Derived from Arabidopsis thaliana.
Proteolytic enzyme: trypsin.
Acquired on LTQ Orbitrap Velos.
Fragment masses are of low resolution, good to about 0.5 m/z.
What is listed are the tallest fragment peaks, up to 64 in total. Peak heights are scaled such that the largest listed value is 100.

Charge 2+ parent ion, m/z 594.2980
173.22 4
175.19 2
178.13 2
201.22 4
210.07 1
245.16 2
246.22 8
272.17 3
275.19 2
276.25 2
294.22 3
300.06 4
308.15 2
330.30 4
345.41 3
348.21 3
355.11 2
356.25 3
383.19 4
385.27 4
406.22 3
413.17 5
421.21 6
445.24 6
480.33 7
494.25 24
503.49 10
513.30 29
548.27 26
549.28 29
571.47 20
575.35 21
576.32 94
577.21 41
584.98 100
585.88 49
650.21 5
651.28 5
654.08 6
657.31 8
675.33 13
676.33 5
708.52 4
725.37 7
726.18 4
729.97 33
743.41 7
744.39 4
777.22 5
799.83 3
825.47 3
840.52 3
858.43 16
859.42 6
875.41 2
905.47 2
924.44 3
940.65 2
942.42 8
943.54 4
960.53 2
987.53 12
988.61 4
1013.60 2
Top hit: SLEDETPAVAR
Confidence: 0.99
PTMs: none
Calculated monoisotopic mass: 1186.5830 Da
Error: -1.3 ppm
Intensity explained: 40%
Bonds covered: 6 of 10
Residues whose order the peaks leave open: S1-L2, E5-T6, P7-V9
Ions assigned:
173.22 4 a2
175.19 2 y1
178.13 2 none
201.22 4 b2
210.07 1 none
245.16 2 none
246.22 8 y2
272.17 3 none
275.19 2 none
276.25 2 none
294.22 3 none
300.06 4 none
308.15 2 none
330.30 4 b3
345.41 3 none
348.21 3 none
355.11 2 none
356.25 3 none
383.19 4 none
385.27 4 none
406.22 3 none
413.17 5 none
421.21 6 none
445.24 6 b4
480.33 7 none
494.25 24 y9(2+)
503.49 10 none
513.30 29 y5
548.27 26 none
549.28 29 none
571.47 20 none
575.35 21 none
576.32 94 none
577.21 41 none
584.98 100 precursor-H2O(2+)
585.88 49 none
650.21 5 none
651.28 5 none
654.08 6 none
657.31 8 b6-H2O
675.33 13 b6
676.33 5 b6+i
708.52 4 none
725.37 7 y7-H2O
726.18 4 y7-H2O+i
729.97 33 none
743.41 7 y7
744.39 4 none
777.22 5 none
799.83 3 none
825.47 3 b8-H2O
840.52 3 y8-H2O
858.43 16 y8
859.42 6 y8+i
875.41 2 none
905.47 2 none
924.44 3 b9-H2O
940.65 2 none
942.42 8 b9
943.54 4 b9+i
960.53 2 none
987.53 12 y9
988.61 4 y9+i
1013.60 2 b10